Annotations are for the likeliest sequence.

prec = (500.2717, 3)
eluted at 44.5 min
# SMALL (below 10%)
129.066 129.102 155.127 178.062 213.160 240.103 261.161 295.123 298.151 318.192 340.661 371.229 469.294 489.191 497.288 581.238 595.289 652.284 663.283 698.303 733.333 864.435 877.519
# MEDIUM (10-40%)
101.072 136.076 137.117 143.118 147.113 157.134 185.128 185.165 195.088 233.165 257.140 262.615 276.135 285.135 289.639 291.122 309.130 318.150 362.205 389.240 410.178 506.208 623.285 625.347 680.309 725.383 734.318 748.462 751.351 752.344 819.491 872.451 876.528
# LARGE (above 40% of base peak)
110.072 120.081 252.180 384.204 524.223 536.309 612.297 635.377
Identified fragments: 155.127 is y1 +K(+8.01), 252.180 is y2 +P, 389.240 is y3 +H, 536.309 is y4 +F, 635.377 is y5 +V, 318.192 is y5++, 748.462 is y6 +I, 819.491 is y7 +A, 876.528 is y8 +G, 195.088 is b2 +GH, 309.130 is b3 +N, 410.178 is b4 +T, 524.223 is b5 +N, 262.615 is b5++, 623.285 is b6 +V, 680.309 is b7 +G, 340.661 is b7++, 751.351 is b8 +A, 864.435 is b9 +I, 137.117 is y1-H2O, 371.229 is y3-H2O, 291.122 is b3-H2O, 506.208 is b5-H2O, 663.283 is b7-NH3, 733.333 is b8-H2O, 734.318 is b8-NH3, 101.072 is int GA-CO, 129.066 is int GA, 157.134 is int AI-CO, 185.128 is int AI, 185.165 is int IV-CO, 213.160 is int IV, 257.140 is int FH-CO, 285.135 is int FH, 384.204 is int VFH, 497.288 is int IVFH, 110.072 is H immonium, 120.081 is F immonium
Peptide call: GHNTNVGAIVFHPK(+8.01)
Confidence: very strong, 99%
Competing matches: none in contention
Modifications: a heavy SILAC label on K14
Molecular formula: C61[13C]6H103N19[15N]2O18
Precursor error: +0.1 ppm
Share of listed intensity explained: 74%
Cleavages seen: 12 of 13
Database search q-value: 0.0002
Precursor neutral mass: 1497.793 Da
Order not shown by the fragments: G1-H2

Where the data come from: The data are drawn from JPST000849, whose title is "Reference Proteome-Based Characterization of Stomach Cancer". The sample material stems from Homo sapiens. Proteins were subjected to digestion with trypsin. Fragment spectra were generated by HCD and measured on Q Exactive.